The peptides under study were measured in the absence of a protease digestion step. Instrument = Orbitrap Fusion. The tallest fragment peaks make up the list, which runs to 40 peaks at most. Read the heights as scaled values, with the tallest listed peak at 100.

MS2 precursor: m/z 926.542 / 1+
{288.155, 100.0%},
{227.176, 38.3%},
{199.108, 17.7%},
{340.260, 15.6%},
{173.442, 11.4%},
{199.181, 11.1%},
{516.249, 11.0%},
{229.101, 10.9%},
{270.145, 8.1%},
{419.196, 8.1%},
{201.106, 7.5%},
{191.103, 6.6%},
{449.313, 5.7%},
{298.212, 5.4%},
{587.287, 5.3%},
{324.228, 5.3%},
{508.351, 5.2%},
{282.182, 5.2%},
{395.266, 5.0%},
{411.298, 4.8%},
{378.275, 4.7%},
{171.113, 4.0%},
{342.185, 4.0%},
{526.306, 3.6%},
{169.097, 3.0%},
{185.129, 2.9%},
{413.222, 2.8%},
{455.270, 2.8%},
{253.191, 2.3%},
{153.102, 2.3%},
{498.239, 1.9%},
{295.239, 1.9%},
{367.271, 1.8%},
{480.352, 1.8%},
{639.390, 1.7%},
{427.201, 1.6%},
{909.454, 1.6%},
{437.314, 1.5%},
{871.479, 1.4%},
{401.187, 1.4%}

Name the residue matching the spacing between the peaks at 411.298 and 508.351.
The difference is 97.053, which corresponds to proline (P), residue mass 97.053.

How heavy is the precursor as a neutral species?
Evaluating 1 × (m/z − 1.00728) gives 925.535 Da.

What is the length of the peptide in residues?
Its length is 9 residues.

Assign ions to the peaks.
169.10 -> AP internal, 171.11 -> PT-CO internal, 185.13 -> IA internal, 191.10 -> y2, 199.11 -> PT internal, 199.18 -> a2, 201.11 -> PM-CO internal, 227.18 -> b2, 229.10 -> PM internal, 270.15 -> y3-H2O, 282.18 -> IAP internal, 288.16 -> y3, 298.21 -> LIA internal, 340.26 -> b3, 395.27 -> LIAP internal, 401.19 -> y4-H2O, 411.30 -> b4, 413.22 -> IAPM internal, 419.20 -> y4, 427.20 -> PMPT internal, 480.35 -> a5, 498.24 -> y5-H2O, 508.35 -> b5, 516.25 -> y5, 587.29 -> y6, 639.39 -> b6

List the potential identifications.
LLIAPMPTA (high)

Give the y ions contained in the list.
y2, y3, y4, y5 and y6.

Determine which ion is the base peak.
The ion y3 accounts for m/z 288.155: the last 3 residues (PTA), charge 1+.

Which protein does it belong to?
Ribonucleoside-diphosphate reductase large subunit (RRM1, P23921), residues 597 to 605.

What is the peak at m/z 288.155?
Identity of m/z 288.155: y3 - the last 3 residues (PTA), charge 1+.